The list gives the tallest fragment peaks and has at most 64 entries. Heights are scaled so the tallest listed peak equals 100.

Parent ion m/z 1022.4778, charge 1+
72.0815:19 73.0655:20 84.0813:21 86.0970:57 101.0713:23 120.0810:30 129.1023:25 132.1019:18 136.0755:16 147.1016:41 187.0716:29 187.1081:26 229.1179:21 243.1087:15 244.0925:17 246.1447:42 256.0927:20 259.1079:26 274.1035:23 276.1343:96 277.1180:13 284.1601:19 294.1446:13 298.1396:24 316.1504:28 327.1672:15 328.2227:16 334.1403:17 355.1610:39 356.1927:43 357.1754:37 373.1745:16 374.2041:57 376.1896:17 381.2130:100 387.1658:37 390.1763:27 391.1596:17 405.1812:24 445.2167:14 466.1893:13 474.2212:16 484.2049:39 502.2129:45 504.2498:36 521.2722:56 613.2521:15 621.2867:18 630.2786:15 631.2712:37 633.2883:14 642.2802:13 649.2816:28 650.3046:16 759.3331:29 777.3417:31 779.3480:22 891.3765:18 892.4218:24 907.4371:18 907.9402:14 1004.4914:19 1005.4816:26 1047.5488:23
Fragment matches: {"y_1 +L": 132.10, "y_2 +N": 246.14, "y_3 +Q": 374.20, "y_4 +F": 521.27, "b_2 +GE": 187.07, "b_3 +S": 274.10, "b_4 +V": 373.17, "b_5 +E": 502.21, "b_6 +F": 649.28, "b_7 +Q": 777.34, "b_8 +N": 891.38, "y_3-H2O": 356.19, "y_4-NH3": 504.25, "y_5-NH3": 633.29, "b_4-H2O": 355.16, "b_5-H2O": 484.20, "b_6-H2O": 631.27, "b_7-H2O": 759.33, "a_5": 474.22, "a_6": 621.29, "internal-ESV-H2O": 298.14, "internal-ESV": 316.15, "internal-VEF": 376.19, "internal-FQN": 390.18, "imm(V)": 72.08, "imm(L/I)": 86.10, "imm(Q)": 101.07, "imm(F)": 120.08}
Proposed peptides:
* GESVEFQNL: 99%
Molecular formula: C44H67N11O17
Monoisotopic mass: 1021.4716 Da
Share of listed intensity explained: 49%
Bonds covered: 7 of 8
Precursor neutral mass: 1021.471 Da

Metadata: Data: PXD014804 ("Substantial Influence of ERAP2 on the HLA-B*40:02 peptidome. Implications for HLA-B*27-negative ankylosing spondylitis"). The sample was taken from Homo sapiens. Conditions of this sample: strain: HMy2.C1R transfected with HLA-B*40:02; material: B lymphoblastoid cells; extract: HLA class I-bound peptides (W6/32 immunoaffinity, acid elution). Protease: none. Mass spectrometer: Q Exactive. Fragmentation method: HCD.